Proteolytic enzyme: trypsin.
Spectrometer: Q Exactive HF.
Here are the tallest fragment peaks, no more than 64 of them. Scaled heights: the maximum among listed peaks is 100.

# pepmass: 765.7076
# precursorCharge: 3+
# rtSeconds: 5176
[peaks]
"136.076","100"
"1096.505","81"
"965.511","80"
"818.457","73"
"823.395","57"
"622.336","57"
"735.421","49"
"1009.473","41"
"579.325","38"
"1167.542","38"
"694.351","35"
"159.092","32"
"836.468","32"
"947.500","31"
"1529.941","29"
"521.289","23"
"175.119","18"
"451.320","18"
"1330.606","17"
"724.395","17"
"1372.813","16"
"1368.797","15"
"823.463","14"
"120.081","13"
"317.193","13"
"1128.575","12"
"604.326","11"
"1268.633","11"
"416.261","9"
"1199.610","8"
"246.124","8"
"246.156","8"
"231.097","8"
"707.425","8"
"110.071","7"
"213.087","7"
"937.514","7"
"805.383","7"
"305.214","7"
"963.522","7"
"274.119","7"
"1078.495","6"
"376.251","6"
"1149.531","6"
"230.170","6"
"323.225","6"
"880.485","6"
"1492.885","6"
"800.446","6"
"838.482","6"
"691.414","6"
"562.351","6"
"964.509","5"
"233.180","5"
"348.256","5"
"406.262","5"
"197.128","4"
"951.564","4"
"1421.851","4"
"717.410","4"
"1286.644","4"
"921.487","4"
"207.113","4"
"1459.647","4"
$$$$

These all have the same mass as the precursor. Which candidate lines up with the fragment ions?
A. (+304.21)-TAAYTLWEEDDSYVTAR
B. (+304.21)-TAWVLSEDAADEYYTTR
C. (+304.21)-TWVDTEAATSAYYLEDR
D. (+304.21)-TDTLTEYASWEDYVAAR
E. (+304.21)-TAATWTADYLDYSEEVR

Choose D, (+304.21)-TDTLTEYASWEDYVAAR.

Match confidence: firm, 99%
Peaks accounted for: y1 (175.119); y2 (246.156); y3 (317.193); y4 (416.261); y5 (579.325); y6 (694.351); y7 (823.395); y8 (1009.473); y9 (1096.505); y10 (1167.542); y11 (1330.606); y12 (1459.647); b1 (406.262); b2 (521.289); b3 (622.336); b4 (735.421); b5 (836.468); b6 (965.511); b7 (1128.575); b8 (1199.610); b9 (1286.644); y7-H2O (805.383); y9-H2O (1078.495); y10-H2O (1149.531); b3-H2O (604.326); b4-H2O (717.410); b5-H2O (818.457); b6-H2O (947.500); b9-H2O (1268.633); a4 (707.425); a6 (937.514); int(TE-H2O) (213.087); int(TE) (231.097); int(SW-CO) (246.124); int(SW) (274.119); Imm-Y (136.076); Imm-W (159.092); cleaved tag (305.214)